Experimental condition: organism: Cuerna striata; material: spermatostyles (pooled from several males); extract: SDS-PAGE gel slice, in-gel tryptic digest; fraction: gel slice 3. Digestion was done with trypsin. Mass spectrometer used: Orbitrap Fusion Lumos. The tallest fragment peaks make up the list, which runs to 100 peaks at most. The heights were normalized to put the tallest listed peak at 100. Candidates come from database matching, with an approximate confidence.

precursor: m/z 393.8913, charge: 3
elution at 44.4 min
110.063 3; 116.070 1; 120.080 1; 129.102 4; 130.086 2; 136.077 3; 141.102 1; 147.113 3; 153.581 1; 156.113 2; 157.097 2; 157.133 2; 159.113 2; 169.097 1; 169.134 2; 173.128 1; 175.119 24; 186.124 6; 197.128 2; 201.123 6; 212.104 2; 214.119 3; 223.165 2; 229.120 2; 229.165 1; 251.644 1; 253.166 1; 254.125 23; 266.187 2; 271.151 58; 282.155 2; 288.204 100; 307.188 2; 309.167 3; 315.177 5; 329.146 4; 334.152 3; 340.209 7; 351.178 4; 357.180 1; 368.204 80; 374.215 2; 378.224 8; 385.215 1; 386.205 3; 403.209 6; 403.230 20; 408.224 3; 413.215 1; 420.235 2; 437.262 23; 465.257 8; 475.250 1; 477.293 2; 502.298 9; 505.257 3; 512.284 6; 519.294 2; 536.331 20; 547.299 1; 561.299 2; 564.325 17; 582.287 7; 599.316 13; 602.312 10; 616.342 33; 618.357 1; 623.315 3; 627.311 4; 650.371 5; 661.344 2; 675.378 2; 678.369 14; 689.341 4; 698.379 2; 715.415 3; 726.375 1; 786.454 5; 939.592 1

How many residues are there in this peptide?
The peptide has 10 residues.

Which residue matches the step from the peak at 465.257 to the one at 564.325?
The step is 99.068; valine (V) has residue mass 99.068 and matches it.

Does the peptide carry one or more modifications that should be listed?
No, none to report.

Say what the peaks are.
[(175.119, "y1 +R"), (288.204, "y2 +I"), (403.230, "y3 +D"), (502.298, "y4 +V"), (616.342, "y5 +N"), (715.415, "y6 +V"), (271.151, "b2 +NR"), (136.077, "b2++"), (368.204, "b3 +P"), (465.257, "b4 +P"), (564.325, "b5 +V"), (678.369, "b6 +N"), (385.215, "y3-H2O"), (386.205, "y3-NH3"), (599.316, "y5-NH3"), (698.379, "y6-NH3"), (254.125, "b2-NH3"), (351.178, "b3-NH3"), (547.299, "b5-NH3"), (661.344, "b6-NH3"), (340.209, "a3"), (437.262, "a4"), (536.331, "a5"), (650.371, "a6"), (169.134, "internal PV-CO"), (186.124, "internal VN-CO"), (197.128, "internal PV"), (201.123, "internal DI-CO"), (214.119, "internal VN"), (229.120, "internal DI"), (329.146, "internal NVD"), (408.224, "internal PPVN")]

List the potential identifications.
NRPPVNVDIR
Estimated probability: 99%
Competing matches: none close

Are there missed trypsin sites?
None present.

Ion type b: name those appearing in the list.
b2, b3, b4, b5 and b6.

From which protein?
EF-hand domain-containing family member C2 (g.39565, A0A1B6GT53, Cuerna arida), residues 400 to 409; it is shared, with other genes numbering 1.

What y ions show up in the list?
y1, y2, y3, y4, y5 and y6.